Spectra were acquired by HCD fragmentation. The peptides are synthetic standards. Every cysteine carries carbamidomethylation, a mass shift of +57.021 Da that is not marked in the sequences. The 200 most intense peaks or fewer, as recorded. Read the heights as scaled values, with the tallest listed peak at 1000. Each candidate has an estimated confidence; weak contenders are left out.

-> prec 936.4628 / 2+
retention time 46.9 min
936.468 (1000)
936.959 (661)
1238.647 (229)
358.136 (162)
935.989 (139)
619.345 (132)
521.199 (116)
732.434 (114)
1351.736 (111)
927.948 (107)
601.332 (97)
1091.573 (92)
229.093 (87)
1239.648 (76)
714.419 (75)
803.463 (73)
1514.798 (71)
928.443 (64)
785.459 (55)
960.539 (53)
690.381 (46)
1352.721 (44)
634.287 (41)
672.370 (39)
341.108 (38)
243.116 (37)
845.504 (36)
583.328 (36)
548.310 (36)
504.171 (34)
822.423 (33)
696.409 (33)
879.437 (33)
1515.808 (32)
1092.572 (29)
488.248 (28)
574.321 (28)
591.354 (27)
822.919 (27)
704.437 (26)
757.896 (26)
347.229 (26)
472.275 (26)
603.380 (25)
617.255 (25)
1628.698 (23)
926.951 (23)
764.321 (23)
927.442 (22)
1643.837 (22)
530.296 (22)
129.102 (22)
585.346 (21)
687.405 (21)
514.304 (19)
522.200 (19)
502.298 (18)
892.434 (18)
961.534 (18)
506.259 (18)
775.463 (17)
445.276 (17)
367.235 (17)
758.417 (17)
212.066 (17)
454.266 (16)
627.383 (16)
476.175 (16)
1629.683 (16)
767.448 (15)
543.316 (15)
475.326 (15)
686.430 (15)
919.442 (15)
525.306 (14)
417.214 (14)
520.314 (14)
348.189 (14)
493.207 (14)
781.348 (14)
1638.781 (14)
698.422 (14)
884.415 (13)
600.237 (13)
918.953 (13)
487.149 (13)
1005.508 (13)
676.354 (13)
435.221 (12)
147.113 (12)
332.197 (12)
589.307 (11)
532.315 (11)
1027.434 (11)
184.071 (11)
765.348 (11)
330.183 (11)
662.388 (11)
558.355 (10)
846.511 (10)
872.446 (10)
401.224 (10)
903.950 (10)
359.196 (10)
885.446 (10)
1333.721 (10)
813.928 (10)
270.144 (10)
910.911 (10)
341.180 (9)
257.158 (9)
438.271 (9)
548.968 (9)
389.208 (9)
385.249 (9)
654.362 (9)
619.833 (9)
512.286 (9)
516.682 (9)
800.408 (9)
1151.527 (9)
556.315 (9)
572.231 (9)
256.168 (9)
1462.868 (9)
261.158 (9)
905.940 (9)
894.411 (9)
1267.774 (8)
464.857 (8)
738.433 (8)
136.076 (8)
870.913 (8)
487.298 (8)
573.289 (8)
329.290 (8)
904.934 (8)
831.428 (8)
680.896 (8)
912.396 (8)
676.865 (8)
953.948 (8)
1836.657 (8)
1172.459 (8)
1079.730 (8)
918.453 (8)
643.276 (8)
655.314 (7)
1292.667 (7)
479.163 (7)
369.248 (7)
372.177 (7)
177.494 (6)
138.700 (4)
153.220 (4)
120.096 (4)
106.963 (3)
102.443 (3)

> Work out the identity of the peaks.
129.102: y1-H2O | 136.076: Y immonium | 147.113: y1 | 212.066: b2-NH3 | 229.093: b2 | 261.158: IF internal | 341.108: b3-NH3 | 347.229: y3 | 358.136: b3 | 475.326: y4 | 493.207: a4 | 504.171: b4-NH3 | 521.199: b4 | 522.200: b4 isotope | 603.380: y5 | 617.255: b5-NH3 | 619.833: y10++ | 634.287: b5 | 714.419: y6-H2O | 732.434: y6 | 757.896: y12++ | 764.321: b6-NH3 | 781.348: b6 | 822.423: y13++ | 822.919: y13++ isotope | 845.504: y7 | 846.511: y7 isotope | 870.913: y14-NH3++ | 879.437: y14++ | 912.396: b7 | 927.948: prec-NH3++ | 928.443: prec-NH3++ isotope | 936.468: prec++ | 960.539: y8 | 961.534: y8 isotope | 1027.434: b8 | 1091.573: y9 | 1092.572: y9 isotope | 1238.647: y10 | 1239.648: y10 isotope | 1333.721: y11-H2O | 1351.736: y11 | 1514.798: y12 | 1515.808: y12 isotope | 1638.781: b13 | 1643.837: y13

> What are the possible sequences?
NNEYIFMDLEQKLSK
P(correct): 99%

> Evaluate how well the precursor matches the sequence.
Theoretical m/z = 936.4640, thus error = -1.3 ppm.